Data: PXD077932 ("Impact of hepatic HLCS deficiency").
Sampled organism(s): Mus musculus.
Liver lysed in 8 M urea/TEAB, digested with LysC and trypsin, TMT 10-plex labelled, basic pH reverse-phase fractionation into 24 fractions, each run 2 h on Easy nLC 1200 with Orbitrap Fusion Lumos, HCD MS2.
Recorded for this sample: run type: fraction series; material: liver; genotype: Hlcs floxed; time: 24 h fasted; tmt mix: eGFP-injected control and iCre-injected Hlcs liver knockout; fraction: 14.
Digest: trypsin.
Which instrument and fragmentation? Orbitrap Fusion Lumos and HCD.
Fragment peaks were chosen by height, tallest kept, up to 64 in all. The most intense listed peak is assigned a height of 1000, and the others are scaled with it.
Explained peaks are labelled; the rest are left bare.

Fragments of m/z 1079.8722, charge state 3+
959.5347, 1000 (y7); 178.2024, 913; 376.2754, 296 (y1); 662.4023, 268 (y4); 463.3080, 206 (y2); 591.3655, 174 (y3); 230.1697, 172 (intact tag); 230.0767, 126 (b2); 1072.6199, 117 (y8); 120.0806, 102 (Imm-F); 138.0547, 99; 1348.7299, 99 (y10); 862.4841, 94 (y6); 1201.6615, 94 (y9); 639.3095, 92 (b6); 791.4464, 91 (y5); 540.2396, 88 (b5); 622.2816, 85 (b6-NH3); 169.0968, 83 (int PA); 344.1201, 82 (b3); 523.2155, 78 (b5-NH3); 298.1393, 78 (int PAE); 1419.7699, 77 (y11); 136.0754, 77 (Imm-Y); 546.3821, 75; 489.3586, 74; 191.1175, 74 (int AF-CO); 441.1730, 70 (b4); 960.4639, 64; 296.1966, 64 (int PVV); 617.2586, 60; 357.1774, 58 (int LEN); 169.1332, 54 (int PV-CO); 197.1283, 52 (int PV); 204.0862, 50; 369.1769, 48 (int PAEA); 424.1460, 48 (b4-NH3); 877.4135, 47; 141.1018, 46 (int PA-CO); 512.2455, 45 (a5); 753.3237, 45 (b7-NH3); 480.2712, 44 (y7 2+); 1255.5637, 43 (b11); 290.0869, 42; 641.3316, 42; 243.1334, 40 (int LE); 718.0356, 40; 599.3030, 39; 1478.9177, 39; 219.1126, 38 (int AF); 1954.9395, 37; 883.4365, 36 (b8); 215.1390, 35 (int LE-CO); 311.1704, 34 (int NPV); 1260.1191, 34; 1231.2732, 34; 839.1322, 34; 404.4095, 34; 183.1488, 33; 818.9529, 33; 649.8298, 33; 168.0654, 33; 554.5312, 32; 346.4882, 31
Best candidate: DNNPVVMLENELMYGVAFELPAEAQSK[TMT6plex] (0.98)
PTMs: a TMT 6/10/11-plex tag on K27
Chemical formula: C140[13C]4H226N33[15N]O46S2
Theoretical neutral mass: 3236.5936 Da
Error: +0.3 ppm
Explained intensity: 70%
Backbone bonds with an ion: 18 of 26
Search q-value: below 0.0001
Order taken from the database: D1-N2, M7-L8, E9-E11, L12-V16